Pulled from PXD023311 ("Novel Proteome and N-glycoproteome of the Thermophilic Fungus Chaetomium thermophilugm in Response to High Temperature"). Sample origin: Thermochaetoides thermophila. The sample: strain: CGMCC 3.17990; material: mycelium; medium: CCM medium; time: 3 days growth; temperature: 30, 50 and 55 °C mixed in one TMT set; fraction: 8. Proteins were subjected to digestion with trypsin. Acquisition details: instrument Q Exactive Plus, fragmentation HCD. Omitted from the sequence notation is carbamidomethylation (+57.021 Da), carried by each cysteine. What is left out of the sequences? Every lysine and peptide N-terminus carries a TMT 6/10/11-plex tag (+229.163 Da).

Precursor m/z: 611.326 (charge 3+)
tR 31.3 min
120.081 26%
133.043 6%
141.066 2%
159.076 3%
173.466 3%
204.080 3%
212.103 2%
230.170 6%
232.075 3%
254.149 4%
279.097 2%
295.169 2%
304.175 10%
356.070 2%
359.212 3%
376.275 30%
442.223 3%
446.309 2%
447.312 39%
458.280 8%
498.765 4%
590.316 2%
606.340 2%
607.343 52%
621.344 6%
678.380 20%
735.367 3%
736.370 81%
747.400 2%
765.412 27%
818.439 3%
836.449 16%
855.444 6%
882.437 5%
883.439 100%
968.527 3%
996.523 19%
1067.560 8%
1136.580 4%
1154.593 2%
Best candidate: EVYDFLASACAK, probability 0.99
Mods: only the fixed ones
Elemental formula: C77[13C]8H132N16[15N]2O24S
Theoretical neutral mass: 1830.9592 Da
Matched intensity: 94%
Cleavages seen: 11 of 11
Neutral mass: 1830.956 Da
Stretches of unproven order: none
Labelled peaks: b5 at 883.44 | b4 at 736.37 | y3 at 607.34 | y2 at 447.31 | y1 at 376.28 | y5 at 765.41 | imm. F at 120.08 | y4 at 678.38 | b6 at 996.52 | y6 at 836.45 | y3++ at 304.18 | b7 at 1067.56 | b2 at 458.28 | intact tag at 230.17 | imm. C(cam) at 133.04 | a5 at 855.44 | b3 at 621.34 | b8-H2O at 1136.58 | y6-H2O at 818.44 | int. AC-CO at 204.08 | int. AC at 232.08 | b1 at 359.21 | int. AS at 159.08 | a6 at 968.53 | y3-NH3 at 590.32 | y5-H2O at 747.40 | b8 at 1154.59 | int. YD at 279.10 | int. AS-H2O at 141.07